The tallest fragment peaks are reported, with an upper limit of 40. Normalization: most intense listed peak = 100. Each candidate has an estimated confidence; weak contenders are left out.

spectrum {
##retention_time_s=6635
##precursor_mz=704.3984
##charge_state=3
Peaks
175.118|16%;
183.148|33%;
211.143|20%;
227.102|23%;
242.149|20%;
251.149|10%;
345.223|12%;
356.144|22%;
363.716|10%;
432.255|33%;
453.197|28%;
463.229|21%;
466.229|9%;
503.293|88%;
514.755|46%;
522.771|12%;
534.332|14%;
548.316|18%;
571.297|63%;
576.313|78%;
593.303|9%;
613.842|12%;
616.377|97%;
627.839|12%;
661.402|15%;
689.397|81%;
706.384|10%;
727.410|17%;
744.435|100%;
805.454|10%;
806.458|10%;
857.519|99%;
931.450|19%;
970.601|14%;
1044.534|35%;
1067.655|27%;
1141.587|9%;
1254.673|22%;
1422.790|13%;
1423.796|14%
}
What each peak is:
mz,ion
175.12,y1 +R
345.22,y3 +GL
432.26,y4 +S
503.29,y5 +A
616.38,y6 +L
744.44,y7 +Q
857.52,y8 +L
970.60,y9 +I
1067.66,y10 +P
534.33,y10++
1422.79,y13 +PEE
211.14,b2 +IP
576.31,b5 +EVH
689.40,b6 +I
1044.53,b9 +PEE
522.77,b9++
1141.59,b10 +P
571.30,b10++
1254.67,b11 +I
627.84,b11++
727.41,y7-NH3
363.72,y7-H2O++
183.15,a2
548.32,a5
661.40,a6
227.10,internal-PE
242.15,internal-LQ
251.15,internal-HI
356.14,internal-PEE
453.20,internal-PEEP
463.23,internal-PEVH
1423.80,y13 iso1
Shortlist: {"IPEVHIPEEPILQLASGLR": "70%", "IPEVHIPEEPLLQLASGLR": "30%"}
These differ only by I and L, which have the same mass.

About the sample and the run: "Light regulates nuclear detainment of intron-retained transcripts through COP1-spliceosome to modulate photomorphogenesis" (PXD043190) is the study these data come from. The analysed material came from Arabidopsis thaliana. Sample details: genotype: DCS3 overexpression (HA tag); treatment: immunoprecipitation bait DCS3 (HA tag). Enzymatic digestion was performed using trypsin. MS instrument: Orbitrap Fusion | fragmentation: HCD.